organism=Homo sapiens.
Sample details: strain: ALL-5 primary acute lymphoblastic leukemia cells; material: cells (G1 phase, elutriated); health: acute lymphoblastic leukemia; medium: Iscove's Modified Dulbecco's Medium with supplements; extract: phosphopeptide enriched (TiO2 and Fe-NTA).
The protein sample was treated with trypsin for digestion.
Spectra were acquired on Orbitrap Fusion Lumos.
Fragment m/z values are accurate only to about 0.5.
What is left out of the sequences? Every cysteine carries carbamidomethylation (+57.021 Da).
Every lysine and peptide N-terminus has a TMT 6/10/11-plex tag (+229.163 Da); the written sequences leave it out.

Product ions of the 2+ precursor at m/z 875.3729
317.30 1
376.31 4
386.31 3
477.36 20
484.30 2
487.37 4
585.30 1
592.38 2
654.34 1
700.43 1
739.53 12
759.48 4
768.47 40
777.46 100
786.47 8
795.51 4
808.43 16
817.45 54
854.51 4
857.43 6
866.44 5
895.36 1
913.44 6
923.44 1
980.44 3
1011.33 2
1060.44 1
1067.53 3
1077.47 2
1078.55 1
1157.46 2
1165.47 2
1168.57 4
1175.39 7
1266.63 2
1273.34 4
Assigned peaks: b(1) 317.30; y(1) 376.31; b(2)-H3PO4 386.31; y(2) 477.36; b(2) 484.30; b(3)-H3PO4 487.37; b(3) 585.30; y(3) 592.38; b(4)-H2O 654.34; y(4) 739.53; y(5) 854.51; p-H2O(2+) 866.44; b(7)-H3PO4 913.44; y(6)-H3PO4 923.44; y(7)-H3PO4 980.44; b(7) 1011.33; y(8)-H3PO4 1067.53; y(8) 1165.47; y(9)-H3PO4 1168.57; b(9)-H3PO4 1175.39; b(9) 1273.34
Peptide: SS(ph)TSGS(ph)DFDTK - 65%; else S(ph)STSGS(ph)DFDTK - 15%; else SS(ph)TS(ph)GSDFDTK - 15%
Positional isomers that this scan does not fully resolve.